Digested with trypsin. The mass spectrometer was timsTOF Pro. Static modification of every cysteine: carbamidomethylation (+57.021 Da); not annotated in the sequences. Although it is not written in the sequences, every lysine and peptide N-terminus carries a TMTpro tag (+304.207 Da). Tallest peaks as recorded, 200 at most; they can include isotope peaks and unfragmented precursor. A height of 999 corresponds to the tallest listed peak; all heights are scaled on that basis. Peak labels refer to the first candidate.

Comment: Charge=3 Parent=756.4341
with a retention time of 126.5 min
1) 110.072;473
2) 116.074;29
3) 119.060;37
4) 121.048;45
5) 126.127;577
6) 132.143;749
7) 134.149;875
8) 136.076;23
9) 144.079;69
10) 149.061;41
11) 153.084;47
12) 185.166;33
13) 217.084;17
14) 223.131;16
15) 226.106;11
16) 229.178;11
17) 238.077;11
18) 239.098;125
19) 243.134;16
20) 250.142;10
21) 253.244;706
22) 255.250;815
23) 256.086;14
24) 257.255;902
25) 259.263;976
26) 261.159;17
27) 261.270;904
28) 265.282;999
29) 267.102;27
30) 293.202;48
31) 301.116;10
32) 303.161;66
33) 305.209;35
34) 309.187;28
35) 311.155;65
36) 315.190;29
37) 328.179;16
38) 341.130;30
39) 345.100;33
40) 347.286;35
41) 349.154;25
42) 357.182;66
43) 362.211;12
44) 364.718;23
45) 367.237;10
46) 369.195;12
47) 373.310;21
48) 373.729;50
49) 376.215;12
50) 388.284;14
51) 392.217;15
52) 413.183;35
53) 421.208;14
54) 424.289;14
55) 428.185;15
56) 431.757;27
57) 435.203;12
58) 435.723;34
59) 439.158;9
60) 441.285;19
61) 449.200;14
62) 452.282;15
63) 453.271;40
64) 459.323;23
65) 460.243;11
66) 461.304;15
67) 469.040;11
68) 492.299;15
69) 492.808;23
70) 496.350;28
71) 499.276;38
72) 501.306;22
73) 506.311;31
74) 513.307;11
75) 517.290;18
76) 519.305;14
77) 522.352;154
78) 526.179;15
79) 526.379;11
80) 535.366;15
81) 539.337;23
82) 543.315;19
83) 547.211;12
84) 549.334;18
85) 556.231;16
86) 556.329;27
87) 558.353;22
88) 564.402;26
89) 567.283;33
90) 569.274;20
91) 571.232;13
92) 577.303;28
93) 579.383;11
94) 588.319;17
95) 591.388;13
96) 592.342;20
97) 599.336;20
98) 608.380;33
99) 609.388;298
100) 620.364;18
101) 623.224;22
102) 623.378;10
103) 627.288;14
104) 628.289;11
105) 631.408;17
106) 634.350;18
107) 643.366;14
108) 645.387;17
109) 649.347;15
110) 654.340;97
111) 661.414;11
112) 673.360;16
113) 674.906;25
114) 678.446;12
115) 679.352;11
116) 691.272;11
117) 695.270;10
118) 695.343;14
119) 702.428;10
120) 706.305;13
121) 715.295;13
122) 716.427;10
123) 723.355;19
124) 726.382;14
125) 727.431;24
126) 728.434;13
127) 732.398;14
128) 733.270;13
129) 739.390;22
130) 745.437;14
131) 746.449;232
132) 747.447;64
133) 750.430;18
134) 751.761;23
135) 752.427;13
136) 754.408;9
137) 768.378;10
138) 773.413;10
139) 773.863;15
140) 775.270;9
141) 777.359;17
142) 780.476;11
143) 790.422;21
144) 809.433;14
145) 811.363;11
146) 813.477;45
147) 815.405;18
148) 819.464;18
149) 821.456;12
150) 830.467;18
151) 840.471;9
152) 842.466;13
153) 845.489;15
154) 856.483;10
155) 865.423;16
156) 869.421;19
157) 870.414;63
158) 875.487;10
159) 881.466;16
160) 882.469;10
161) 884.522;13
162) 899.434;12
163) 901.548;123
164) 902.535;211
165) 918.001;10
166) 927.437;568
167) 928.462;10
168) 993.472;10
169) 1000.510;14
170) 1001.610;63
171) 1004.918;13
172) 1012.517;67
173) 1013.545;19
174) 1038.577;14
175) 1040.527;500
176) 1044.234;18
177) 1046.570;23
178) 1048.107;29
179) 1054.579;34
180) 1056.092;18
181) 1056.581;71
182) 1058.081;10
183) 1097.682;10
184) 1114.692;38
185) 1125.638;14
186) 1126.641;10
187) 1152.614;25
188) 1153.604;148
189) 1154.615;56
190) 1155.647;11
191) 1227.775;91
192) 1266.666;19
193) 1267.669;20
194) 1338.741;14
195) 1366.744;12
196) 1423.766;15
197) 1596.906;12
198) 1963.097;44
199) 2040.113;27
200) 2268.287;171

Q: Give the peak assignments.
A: Imm-H = 110.072, tag reporter = 126.127, tag reporter = 132.143, tag reporter = 134.149, y_4-H2O^2 = 364.718, y_4^2 = 373.729, a_1 = 424.289, b_1 = 452.282, y_7-H2O^2 = 492.299, y_7^2 = 501.306, y_2 = 522.352, y_8-NH3^2 = 549.334, y_3 = 609.388, b_3 = 654.340, y_4-H2O = 728.434, y_4 = 746.449, y_4 13C = 747.447, parent-H2O^3 = 750.430, y_14-NH3^2 = 856.483, b_5 = 870.414, y_6-H2O = 884.522, y_6 = 902.535, b_6 = 927.437, y_7 = 1001.610, b_7 = 1040.527, y_8 = 1114.692, b_8 = 1153.604, b_8 13C = 1154.615, y_9 = 1227.775, y_13-NH3 = 1596.906

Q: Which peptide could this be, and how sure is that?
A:
1. FSDTDGLLIVGVHSAK | 99%

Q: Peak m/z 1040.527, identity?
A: Ion b_7 is the peak at m/z 1040.527: the first 7 residues (FSDTDGL), charge 1+.

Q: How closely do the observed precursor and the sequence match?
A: Compared with the calculated m/z (756.4346), the error amounts to -0.6 ppm.

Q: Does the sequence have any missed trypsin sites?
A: No missed cleavages.

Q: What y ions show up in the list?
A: y2, y3, y4, y6, y7, y8 and y9.